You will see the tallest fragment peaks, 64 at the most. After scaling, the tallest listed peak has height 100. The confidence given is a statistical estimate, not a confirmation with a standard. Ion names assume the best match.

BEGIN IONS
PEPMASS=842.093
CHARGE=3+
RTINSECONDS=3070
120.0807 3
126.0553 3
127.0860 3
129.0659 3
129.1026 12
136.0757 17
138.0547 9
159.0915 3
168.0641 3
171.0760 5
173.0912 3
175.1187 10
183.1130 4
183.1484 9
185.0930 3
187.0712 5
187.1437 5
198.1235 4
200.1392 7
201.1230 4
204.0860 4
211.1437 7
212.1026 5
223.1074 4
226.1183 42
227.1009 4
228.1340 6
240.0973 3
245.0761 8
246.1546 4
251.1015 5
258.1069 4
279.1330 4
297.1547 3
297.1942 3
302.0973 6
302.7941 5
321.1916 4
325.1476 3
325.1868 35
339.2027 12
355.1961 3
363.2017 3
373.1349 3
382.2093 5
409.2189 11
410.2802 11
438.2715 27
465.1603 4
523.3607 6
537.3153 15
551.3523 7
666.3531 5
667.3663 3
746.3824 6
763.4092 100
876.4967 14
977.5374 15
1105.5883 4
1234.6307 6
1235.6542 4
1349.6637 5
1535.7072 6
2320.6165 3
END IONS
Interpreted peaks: 136.0757 [imm(Y)] | 175.1187 [y1] | 183.1130 [int. IS-H2O] | 183.1484 [a2] | 187.0712 [int. GE] | 198.1235 [int. PQ-CO] | 200.1392 [int. QV-CO] | 201.1230 [int. IS] | 211.1437 [b2] | 223.1074 [int. SY-CO] | 226.1183 [int. PQ] | 227.1009 [int. PE] | 228.1340 [int. QV] | 240.0973 [int. EQ-H2O] | 245.0761 [int. ED] | 246.1546 [y2] | 251.1015 [int. SY] | 258.1069 [int. EQ] | 302.0973 [int. GED] | 321.1916 [b3-H2O] | 325.1868 [int. PQV] | 339.2027 [b3] | 355.1961 [int. PEK] | 363.2017 [int. KYA] | 373.1349 [int. DEQ] | 382.2093 [y6^2] | 409.2189 [y3] | 438.2715 [b4] | 465.1603 [int. YGED] | 523.3607 [a5] | 537.3153 [y4] | 551.3523 [b5] | 666.3531 [y5] | 746.3824 [y6-NH3] | 763.4092 [y6] | 876.4967 [y7] | 977.5374 [y8] | 1105.5883 [y9] | 1234.6307 [y10] | 1349.6637 [y11] | 1535.7072 [y13]
Potential peptides: {"LPQVISTSYGEDEQTIPEKYAR": "confident"}
PTMs: none
Monoisotopic mass: 2523.2493 Da
Intensity explained: 82%
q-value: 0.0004
Observed mass: 2523.257 Da
Residues the ladder does not order: L1-P2, S6-Y9, G10-E11

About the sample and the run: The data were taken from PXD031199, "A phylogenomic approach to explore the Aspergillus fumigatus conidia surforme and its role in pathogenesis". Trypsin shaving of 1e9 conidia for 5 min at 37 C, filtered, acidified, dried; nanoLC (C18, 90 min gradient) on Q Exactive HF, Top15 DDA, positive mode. Conditions of this sample: material: conidial surface peptides (trypsin shaving); medium: potato dextrose agar. Cleaved with trypsin. Instrument for these spectra: Q Exactive HF.